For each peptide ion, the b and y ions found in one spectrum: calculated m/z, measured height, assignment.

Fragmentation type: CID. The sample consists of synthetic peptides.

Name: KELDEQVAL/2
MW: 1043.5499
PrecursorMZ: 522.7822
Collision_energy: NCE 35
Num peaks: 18
203.139 31 y2
258.145 1 b2
302.207 5 y3
308.153 1 b5 2+
371.229 7 b3
372.182 2 b6 2+
421.716 30 b7 2+
430.266 10 y4
457.235 99 b8 2+
486.256 7 b4
559.309 3 y5
615.298 12 b5
674.336 5 y6
743.357 20 b6
787.420 3 y7
842.425 100 b7
913.463 78 b8
916.462 1 y8

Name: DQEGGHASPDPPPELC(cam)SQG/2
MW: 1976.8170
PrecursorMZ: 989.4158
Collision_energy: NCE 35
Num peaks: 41
291.130 1 y3
373.135 1 b3
430.157 1 b4
440.183 1 b9 2+
451.161 11 y4
487.178 1 b5
546.223 1 b11 2+
564.245 10 y5
624.237 21 b6
643.276 1 b13 2+
693.287 2 y6
695.274 46 b7
707.797 1 b14 2+
746.330 3 y14 2+
764.339 31 b15 2+
782.306 100 b8
790.340 77 y7
803.352 8 y16 2+
844.354 23 b16 2+
867.873 14 y17 2+
879.359 16 b9
887.393 89 y8
931.902 16 y18 2+
951.900 54 b18 2+
984.445 3 y9
994.386 48 b10
1091.439 20 b11
1099.472 5 y10
1188.492 11 b12
1196.525 59 y11
1283.557 10 y12
1285.544 2 b13
1354.594 3 y13
1414.587 17 b14
1491.653 1 y14
1527.671 26 b15
1548.675 2 y15
1605.696 4 y16
1687.702 7 b16
1734.739 1 y17
1774.734 3 b17

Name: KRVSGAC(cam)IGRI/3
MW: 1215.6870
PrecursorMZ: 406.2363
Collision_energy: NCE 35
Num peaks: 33
132.102 1 y1
143.105 1 b2 2+
173.116 1 y3 2+
192.640 1 b3 2+
229.658 6 y4 2+
236.156 1 b4 2+
264.666 1 b5 2+
285.203 2 b2
288.203 1 y2
300.185 28 b6 2+
309.673 27 y5 2+
345.192 100 y6 2+
345.224 100 y3
373.703 1 y7 2+
380.200 29 b7 2+
384.272 3 b3
417.219 1 y8 2+
436.742 11 b8 2+
458.309 86 y4
465.253 1 b9 2+
466.753 1 y9 2+
471.304 4 b4
528.325 3 b5
543.303 3 b10 2+
544.803 8 y10 2+
599.362 14 b6
618.339 23 y5
689.376 1 y6
746.398 1 y7
759.393 1 b7
833.430 1 y8
872.477 1 b8
932.498 1 y9

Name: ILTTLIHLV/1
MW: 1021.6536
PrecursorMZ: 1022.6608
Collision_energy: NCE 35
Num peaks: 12
328.223 1 b3
368.229 13 y3
429.271 1 b4
481.313 5 y4
542.355 6 b5
594.397 2 y5
655.439 5 b6
695.445 2 y6
792.498 52 b7
796.493 17 y7
905.582 100 b8
909.577 1 y8

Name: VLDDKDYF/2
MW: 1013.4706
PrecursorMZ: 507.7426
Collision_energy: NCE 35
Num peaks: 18
166.086 8 y1
213.160 29 b2
286.158 1 b5 2+
328.187 4 b3
329.150 3 y2
344.153 1 y5 2+
401.666 1 y6 2+
425.203 3 b7 2+
443.214 1 b4
444.177 1 y3
458.208 4 y7 2+
571.309 1 b5
572.271 2 y4
686.336 3 b6
687.298 9 y5
802.325 100 y6
849.399 27 b7
915.409 9 y7

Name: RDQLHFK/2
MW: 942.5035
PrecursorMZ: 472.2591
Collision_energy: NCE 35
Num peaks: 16
147.113 13 y1
257.143 3 b4 2+
272.135 23 b2
294.181 42 y2
325.672 81 b5 2+
336.695 70 y5 2+
394.208 17 y6 2+
399.206 39 b6 2+
400.194 24 b3
431.240 19 y3
513.278 26 b4
544.324 8 y4
650.337 100 b5
672.383 15 y5
787.410 3 y6
797.405 55 b6

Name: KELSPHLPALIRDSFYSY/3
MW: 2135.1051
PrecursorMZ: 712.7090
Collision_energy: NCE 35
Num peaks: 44
258.145 1 b2
269.113 13 y2
278.160 1 b5 2+
346.690 12 b6 2+
371.229 1 b3
403.232 28 b7 2+
432.177 5 y3
458.261 6 b4
469.206 4 y7 2+
487.277 6 b9 2+
525.748 7 y8 2+
543.819 10 b10 2+
555.314 99 b5
579.245 4 y4
582.290 9 y9 2+
600.361 12 b11 2+
666.277 53 y5
666.335 53 y11 2+
678.411 9 b12 2+
692.373 21 b6
722.877 5 y12 2+
735.925 3 b13 2+
779.441 11 b14 2+
781.304 7 y6
791.407 6 y13 2+
805.457 30 b7
852.975 35 b15 2+
883.449 3 y15 2+
902.509 1 b8
934.507 100 b16 2+
937.405 9 y7
939.991 6 y16 2+
973.547 2 b9
978.023 69 b17 2+
1004.512 25 y17 2+
1050.489 6 y8
1086.631 2 b10
1163.573 3 y9
1199.715 2 b11
1234.610 3 y10
1331.663 14 y11
1355.816 1 b12
1444.747 1 y12
1678.859 1 y14

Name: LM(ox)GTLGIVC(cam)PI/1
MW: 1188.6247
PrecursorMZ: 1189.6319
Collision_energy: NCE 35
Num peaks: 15
389.185 14 y3
419.196 1 b4
488.254 5 y4
532.280 2 b5
589.301 12 b6
601.338 2 y5
658.359 20 y6
702.385 31 b7
771.443 19 y7
801.454 56 b8
872.491 1 y8
929.512 28 y9
961.485 100 b9
1058.537 10 b10
1076.548 7 y10

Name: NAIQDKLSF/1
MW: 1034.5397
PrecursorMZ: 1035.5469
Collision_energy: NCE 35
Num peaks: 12
299.171 5 b3
366.202 1 y3
427.230 4 b4
494.297 11 y4
542.257 11 b5
609.324 12 y5
670.352 16 b6
737.383 11 y6
783.436 100 b7
850.467 8 y7
870.468 53 b8
921.504 3 y8

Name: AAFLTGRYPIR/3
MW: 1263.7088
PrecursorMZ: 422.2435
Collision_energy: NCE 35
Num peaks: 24
143.081 4 b2
175.119 1 y1
193.132 1 y3 2+
274.663 1 y4 2+
288.203 1 y2
290.150 3 b3
352.714 1 y5 2+
359.206 1 b7 2+
381.224 4 y6 2+
385.256 2 y3
403.234 3 b4
431.748 15 y7 2+
440.737 1 b8 2+
488.290 13 y8 2+
489.264 7 b9 2+
504.282 1 b5
545.806 1 b10 2+
548.319 1 y4
561.825 100 y9 2+
597.343 5 y10 2+
704.420 1 y5
717.404 1 b7
862.489 1 y7
880.468 1 b8

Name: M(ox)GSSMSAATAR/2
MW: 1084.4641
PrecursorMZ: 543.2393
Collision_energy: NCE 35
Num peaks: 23
175.119 7 y1
205.064 48 b2
245.143 1 y5 2+
246.156 9 y2
292.096 24 b3
347.204 34 y3
354.179 1 y7 2+
379.128 5 b4
418.241 38 y4
441.211 6 y9 2+
469.722 5 y10 2+
489.278 50 y5
510.169 38 b5
576.310 100 y6
597.201 7 b6
668.238 15 b7
707.350 40 y7
739.275 12 b8
794.383 97 y8
840.323 4 b9
881.415 25 y9
911.360 2 b10
938.436 10 y10